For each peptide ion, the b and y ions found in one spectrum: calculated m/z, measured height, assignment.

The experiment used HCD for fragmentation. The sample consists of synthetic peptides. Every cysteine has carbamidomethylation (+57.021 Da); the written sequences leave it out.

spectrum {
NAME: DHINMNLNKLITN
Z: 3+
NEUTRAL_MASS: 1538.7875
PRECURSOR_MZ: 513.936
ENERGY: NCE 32
mz,Intensity,ion
133.061,100,y1
234.108,50,y2
253.093,72,b2
347.193,3,y3
366.177,40,b3
419.697,4,b7++
480.220,56,b4
540.766,3,b9++
588.372,7,y5
597.308,23,b10++
611.261,27,b5
702.414,21,y6
725.304,30,b6
815.499,5,y7
838.388,15,b7
952.431,10,b8
1080.526,3,b9
}

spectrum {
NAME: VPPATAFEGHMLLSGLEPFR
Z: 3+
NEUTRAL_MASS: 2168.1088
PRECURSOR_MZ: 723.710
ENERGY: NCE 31
mz,Intensity,ion
175.119,16,y1
197.128,42,b2
294.181,4,b3
365.218,4,b4
419.240,28,y3
504.251,3,b10++
548.283,10,y4
569.771,2,b11++
650.348,3,y11++
661.367,10,y5
718.388,31,y6
805.420,62,y7
816.914,7,y14++
852.432,8,y15++
870.436,3,b9
902.956,17,y16++
918.504,46,y8
938.475,12,y17++
987.001,100,y18++
1031.588,37,y9
1035.527,6,y19++
1162.629,19,y10
1299.688,8,y11
1356.709,13,y12
1485.752,7,y13
1632.820,7,y14
}

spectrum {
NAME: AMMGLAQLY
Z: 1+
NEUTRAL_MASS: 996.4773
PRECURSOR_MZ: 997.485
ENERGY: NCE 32
mz,Intensity,ion
182.081,81,y1
203.085,56,b2
295.165,55,y2
334.125,23,b3
391.147,100,b4
423.224,16,y3
504.231,96,b5
575.268,90,b6
703.327,49,b7
816.411,19,b8
}

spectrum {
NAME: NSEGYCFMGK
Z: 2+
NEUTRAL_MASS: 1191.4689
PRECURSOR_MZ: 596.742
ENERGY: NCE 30
mz,Intensity,ion
147.113,74,y1
202.082,41,b2
204.134,36,y2
331.125,17,b3
335.175,19,y3
482.243,28,y4
642.274,39,y5
805.337,22,y6
862.359,100,y7
991.401,49,y8
1078.433,11,y9
}

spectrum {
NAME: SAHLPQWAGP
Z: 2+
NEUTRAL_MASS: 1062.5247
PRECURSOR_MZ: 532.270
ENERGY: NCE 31
mz,Intensity,ion
116.071,58,y1
159.076,2,b2
173.092,100,y2
244.129,7,y3
296.135,21,b3
409.219,38,b4
410.709,4,b7++
446.227,2,b8++
474.738,3,b9++
506.272,3,b5
634.331,15,b6
820.410,14,b7
891.447,27,b8
948.469,14,b9
}

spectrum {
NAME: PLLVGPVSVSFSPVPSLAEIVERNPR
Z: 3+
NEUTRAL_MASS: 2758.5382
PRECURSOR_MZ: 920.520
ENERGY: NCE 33
mz,Intensity,ion
175.119,1,y1
211.144,96,b2
271.662,3,y4++
272.172,7,y2
324.228,100,b3
386.215,3,y3
423.297,20,b4
442.259,2,y7++
480.318,10,b5
542.316,6,y4
577.371,2,b6
671.358,1,y5
676.439,4,b7
690.883,5,y12++
740.418,1,y13++
763.471,3,b8
788.944,15,y14++
832.460,16,y15++
862.540,1,b9
883.511,3,y7
905.994,15,y16++
949.510,42,y17++
999.044,18,y18++
1042.560,35,y19++
1083.591,1,y9
1092.095,6,y20++
1140.621,57,y21++
1169.132,96,y22++
1218.666,30,y23++
1275.208,9,y24++
1331.750,2,y25++
1380.759,2,y12
1576.881,1,y14
1663.913,1,y15
}

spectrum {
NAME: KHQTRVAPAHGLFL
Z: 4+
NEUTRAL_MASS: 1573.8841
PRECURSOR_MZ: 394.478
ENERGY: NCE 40
mz,Intensity,ion
132.102,32,y1
266.161,4,b2
279.170,2,y2
329.190,1,y6++
376.212,19,b10+++
394.220,2,b3
395.220,11,b11+++
411.241,16,b7++
437.251,1,y12+++
459.767,19,b8++
495.286,100,b9++
563.815,4,b10++
592.326,9,b11++
821.474,5,b7
989.564,6,b9
}

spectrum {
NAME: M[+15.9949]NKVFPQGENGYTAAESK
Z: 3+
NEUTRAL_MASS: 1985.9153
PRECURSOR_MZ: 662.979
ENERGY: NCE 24
mz,Intensity,ion
147.113,19,y1
234.145,14,y2
262.086,8,b2
367.189,7,b6++
431.218,22,b7++
459.729,14,b8++
489.249,20,b4
505.262,20,y5
524.250,17,b9++
581.271,11,b10++
606.309,58,y6
627.784,9,y12++
636.317,100,b5
676.310,73,y13++
741.838,10,b13++
749.844,19,y14++
769.373,24,y7
826.394,46,y8
861.429,17,b7
863.426,11,y16++
918.450,9,b8
940.437,54,y9
1047.493,13,b9
1126.501,32,y11
}

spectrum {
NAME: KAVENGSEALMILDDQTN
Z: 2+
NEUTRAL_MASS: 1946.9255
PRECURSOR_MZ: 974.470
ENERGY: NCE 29
mz,Intensity,ion
133.061,19,y1
200.139,3,b2
234.108,43,y2
299.208,13,b3
362.167,16,y3
428.250,12,b4
443.717,7,b9++
477.194,9,y4
500.259,20,b10++
542.293,4,b5
565.779,22,b11++
592.221,8,y5
599.315,3,b6
622.321,17,b12++
678.863,5,b13++
686.347,13,b7
705.305,33,y6
815.389,19,b8
818.389,17,y7
886.427,37,b9
908.443,23,b17++
949.430,11,y8
999.511,88,b10
1130.551,100,b11
1243.635,86,b12
1356.719,25,b13
1471.746,8,b14
}

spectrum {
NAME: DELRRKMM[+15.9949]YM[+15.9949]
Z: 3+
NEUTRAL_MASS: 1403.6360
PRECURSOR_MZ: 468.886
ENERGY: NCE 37
mz,Intensity,ion
166.053,100,y1
245.077,11,b2
329.117,7,y2
399.733,9,b6++
465.253,15,b7++
538.771,16,b8++
670.363,5,b5
}